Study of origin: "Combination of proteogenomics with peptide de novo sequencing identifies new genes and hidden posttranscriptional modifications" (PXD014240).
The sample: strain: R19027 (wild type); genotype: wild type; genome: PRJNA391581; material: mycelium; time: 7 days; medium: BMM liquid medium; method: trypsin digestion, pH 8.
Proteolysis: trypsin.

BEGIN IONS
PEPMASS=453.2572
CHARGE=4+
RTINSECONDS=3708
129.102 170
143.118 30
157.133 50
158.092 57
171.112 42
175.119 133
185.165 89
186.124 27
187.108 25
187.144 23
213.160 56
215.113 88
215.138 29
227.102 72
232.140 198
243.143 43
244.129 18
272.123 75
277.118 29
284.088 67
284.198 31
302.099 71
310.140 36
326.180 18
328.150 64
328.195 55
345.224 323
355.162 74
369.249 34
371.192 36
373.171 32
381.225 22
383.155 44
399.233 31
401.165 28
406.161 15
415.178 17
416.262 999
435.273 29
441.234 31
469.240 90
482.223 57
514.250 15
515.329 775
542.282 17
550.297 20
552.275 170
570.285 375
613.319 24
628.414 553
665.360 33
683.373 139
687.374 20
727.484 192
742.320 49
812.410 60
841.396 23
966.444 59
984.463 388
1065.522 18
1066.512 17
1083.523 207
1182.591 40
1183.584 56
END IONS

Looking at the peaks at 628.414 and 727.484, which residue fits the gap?
With a residue mass of 99.068, valine (V) matches the gap of 99.070.

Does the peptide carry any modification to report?
The answer is no.

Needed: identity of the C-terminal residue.
Arginine, symbol R.

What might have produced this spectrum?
{"GGKPETLEGDVVLVAIGR": "99%"}

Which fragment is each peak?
{"int(VA-CO)": 143.118, "y(1)-NH3": 158.092, "int(VA)": 171.112, "y(1)": 175.119, "int(VL-CO)": 185.165, "int(GK)": 186.124, "int(TL-CO)": 187.144, "int(VL)": 213.160, "y(2)-NH3": 215.113, "int(TL)": 215.138, "int(PE)": 227.102, "y(2)": 232.140, "b(3)": 243.143, "int(GDV)": 272.123, "int(EGD-H2O)": 284.088, "int(LVA)": 284.198, "int(EGD)": 302.099, "int(PET-H2O)": 310.140, "int(PET)": 328.150, "y(3)-NH3": 328.195, "y(3)": 345.224, "int(GDVV)": 371.192, "y(4)-NH3": 399.233, "int(EGDV)": 401.165, "int(LEGD)": 415.178, "y(4)": 416.262, "int(PETL)": 441.234, "b(5)": 469.240, "y(5)": 515.329, "b(6)-H2O": 552.275, "b(6)": 570.285, "y(6)": 628.414, "b(7)-H2O": 665.360, "b(7)": 683.373, "y(7)": 727.484, "b(8)": 812.410, "b(10)-H2O": 966.444, "b(10)": 984.463, "b(11)-H2O": 1065.522, "b(11)-NH3": 1066.512, "b(11)": 1083.523, "b(12)": 1182.591, "b(12) M+1": 1183.584}

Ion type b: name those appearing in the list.
b3, b5, b6, b7, b8, b10, b11 and b12.